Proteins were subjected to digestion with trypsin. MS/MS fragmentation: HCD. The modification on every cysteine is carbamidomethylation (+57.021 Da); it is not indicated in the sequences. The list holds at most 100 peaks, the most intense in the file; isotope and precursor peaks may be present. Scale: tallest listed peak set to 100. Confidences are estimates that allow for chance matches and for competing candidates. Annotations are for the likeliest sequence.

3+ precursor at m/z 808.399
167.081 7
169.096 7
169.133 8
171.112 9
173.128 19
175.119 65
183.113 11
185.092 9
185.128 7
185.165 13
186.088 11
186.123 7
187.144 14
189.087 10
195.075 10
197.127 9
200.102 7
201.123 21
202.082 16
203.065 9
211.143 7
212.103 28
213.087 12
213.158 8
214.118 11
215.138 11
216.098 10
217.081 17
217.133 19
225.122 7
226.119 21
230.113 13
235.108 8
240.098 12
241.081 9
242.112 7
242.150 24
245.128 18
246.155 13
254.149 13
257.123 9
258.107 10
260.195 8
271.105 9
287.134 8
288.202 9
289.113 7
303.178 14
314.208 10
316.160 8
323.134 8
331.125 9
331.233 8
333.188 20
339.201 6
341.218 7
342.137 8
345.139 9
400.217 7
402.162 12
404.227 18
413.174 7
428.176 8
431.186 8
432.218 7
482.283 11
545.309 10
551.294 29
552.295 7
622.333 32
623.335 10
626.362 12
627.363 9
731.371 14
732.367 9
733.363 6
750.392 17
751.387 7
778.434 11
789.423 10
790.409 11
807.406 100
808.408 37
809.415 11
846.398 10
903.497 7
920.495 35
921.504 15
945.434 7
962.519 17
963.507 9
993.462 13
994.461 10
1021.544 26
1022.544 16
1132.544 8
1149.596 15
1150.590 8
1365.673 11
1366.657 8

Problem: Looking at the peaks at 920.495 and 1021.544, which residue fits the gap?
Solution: Spacing 101.049 -> threonine (T), residue mass 101.048.

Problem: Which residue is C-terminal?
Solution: That is arginine (R).

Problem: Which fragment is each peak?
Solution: 175.119 (y1 +R), 246.155 (y2 +A), 333.188 (y3 +S), 404.227 (y4 +A), 551.294 (y5 +F), 622.333 (y6 +A), 750.392 (y7 +Q), 920.495 (y9 +LG), 1021.544 (y10 +T), 1149.596 (y11 +Q), 1365.673 (y13 +SE), 230.113 (b3 +AAS), 431.186 (b5 +NS), 945.434 (b11), 316.160 (y3-NH3), 731.371 (y14-NH3²⁺), 1132.544 (y23-NH3²⁺), 212.103 (b3-H2O), 413.174 (b5-H2O), 200.102 (int(GAA)), 216.098 (int(SGA)), 257.123 (int(GQA)), 271.105 (int(SNS-H2O)), 287.134 (int(SGAA)), 289.113 (int(SNS)), 331.125 (int(DSGA)), 345.139 (int(SEQ)), 400.217 (int(QTLG)), 552.295 (y5 iso1), 623.335 (y6 iso1), 921.504 (y9 iso1), 1022.544 (y10 iso1), 1150.590 (y11 iso1)

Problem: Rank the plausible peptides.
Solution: AASNSIDSGAALSEQTLGQAFASAR
Est. probability: 0.99
Close rivals: none close